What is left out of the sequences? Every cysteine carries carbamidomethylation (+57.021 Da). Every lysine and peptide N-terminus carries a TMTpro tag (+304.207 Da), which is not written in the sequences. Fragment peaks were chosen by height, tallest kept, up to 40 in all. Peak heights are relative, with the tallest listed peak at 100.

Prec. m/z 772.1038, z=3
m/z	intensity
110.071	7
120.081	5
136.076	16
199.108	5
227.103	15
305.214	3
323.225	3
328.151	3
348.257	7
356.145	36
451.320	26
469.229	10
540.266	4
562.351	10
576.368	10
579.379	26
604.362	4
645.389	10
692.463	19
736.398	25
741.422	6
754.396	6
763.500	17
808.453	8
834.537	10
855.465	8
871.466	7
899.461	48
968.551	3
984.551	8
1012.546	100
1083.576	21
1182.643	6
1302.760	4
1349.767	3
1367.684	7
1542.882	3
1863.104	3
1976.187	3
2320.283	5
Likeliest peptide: TGLCYLPEELAALQK, probability 99%
Molecular formula: C92[13C]14H174N20[15N]4O30S
Theoretical neutral mass: 2313.2900 Da
Precursor error: -0.2 ppm
Share of listed intensity explained: 78%
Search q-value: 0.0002
From protein: Protein flightless-1 homolog (Flii, Q5RKI5)
Organism: Rattus norvegicus
Measured neutral mass: 2313.290 Da
Fragment assignments: 451.320 (y1+), 579.379 (y2+), 692.463 (y3+), 763.500 (y4+), 834.537 (y5+), 1302.760 (y9+), 576.368 (b3+), 736.398 (b4+), 899.461 (b5+), 1012.546 (b6+), 1367.684 (b9+), 562.351 (y2-NH3+), 871.466 (a5+), 984.551 (a6+), 199.108 (internal PE-CO), 227.103 (internal PE), 356.145 (internal PEE), 469.229 (internal LPEE), 540.266 (internal PEELA), 136.076 (Y immonium), 305.214 (whole tag)

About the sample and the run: The sample was sourced from Rattus norvegicus. The sample: material: hippocampus; time: young adult (8 weeks old at start); tmt mix: ethanol gavage and water gavage rats; fraction: 6. The sample was digested using trypsin. Analysis was carried out on Q Exactive HF.